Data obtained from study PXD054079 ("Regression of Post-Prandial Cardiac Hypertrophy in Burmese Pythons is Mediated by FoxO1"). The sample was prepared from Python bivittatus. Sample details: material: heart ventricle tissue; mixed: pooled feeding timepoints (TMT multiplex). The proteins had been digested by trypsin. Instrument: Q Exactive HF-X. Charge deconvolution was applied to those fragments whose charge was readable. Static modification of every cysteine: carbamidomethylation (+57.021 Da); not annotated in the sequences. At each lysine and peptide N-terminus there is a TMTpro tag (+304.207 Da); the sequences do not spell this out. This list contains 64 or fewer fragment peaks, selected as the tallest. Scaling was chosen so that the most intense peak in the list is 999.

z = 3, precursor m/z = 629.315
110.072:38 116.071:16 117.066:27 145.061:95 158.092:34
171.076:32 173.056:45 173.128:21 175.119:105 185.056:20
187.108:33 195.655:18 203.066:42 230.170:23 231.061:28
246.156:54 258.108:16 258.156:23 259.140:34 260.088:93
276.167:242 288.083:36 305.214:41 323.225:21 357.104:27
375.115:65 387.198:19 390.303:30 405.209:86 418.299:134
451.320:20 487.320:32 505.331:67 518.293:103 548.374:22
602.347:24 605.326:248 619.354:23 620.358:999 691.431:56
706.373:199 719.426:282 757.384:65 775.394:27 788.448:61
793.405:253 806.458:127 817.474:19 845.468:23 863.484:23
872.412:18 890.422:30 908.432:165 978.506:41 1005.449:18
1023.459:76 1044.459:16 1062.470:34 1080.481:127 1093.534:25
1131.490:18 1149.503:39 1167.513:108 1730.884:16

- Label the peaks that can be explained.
  175.119 → y1
276.167 → y2
405.209 → y3
518.293 → y4
605.326 → y5
706.373 → y6
793.405 → y7
908.432 → y8
1023.459 → y9
1080.481 → y10
1167.513 → y11
418.299 → b1
505.331 → b2
620.358 → b3
719.426 → b4
806.458 → b5
863.484 → b6
978.506 → b7
1093.534 → b8
158.092 → y1-NH3
258.156 → y2-H2O
259.140 → y2-NH3
387.198 → y3-H2O
775.394 → y7-H2O
890.422 → y8-H2O
1005.449 → y9-H2O
1062.470 → y10-H2O
1149.503 → y11-H2O
487.320 → b2-H2O
602.347 → b3-H2O
788.448 → b5-H2O
845.468 → b6-H2O
390.303 → a1
691.431 → a4
117.066 → int(SG-CO)
145.061 → int(SG)
173.056 → int(GD)
185.056 → int(SD-H2O)
187.108 → int(VS)
203.066 → int(SD)
231.061 → int(DD)
260.088 → int(SGD)
288.083 → int(GDD)
375.115 → int(SGDD)
305.214 → intact tag

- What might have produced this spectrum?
  #1 LSDVSGDDSTSLETR [confident]

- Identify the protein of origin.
  Annexin (ANXA6, A0A9F2NVL4), residues 327 to 341.

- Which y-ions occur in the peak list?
  y1, y2, y3, y4, y5, y6, y7, y8, y9, y10 and y11.

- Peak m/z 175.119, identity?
  The peak at m/z 175.119 belongs to y1, i.e. the last residue (R), charge 1+.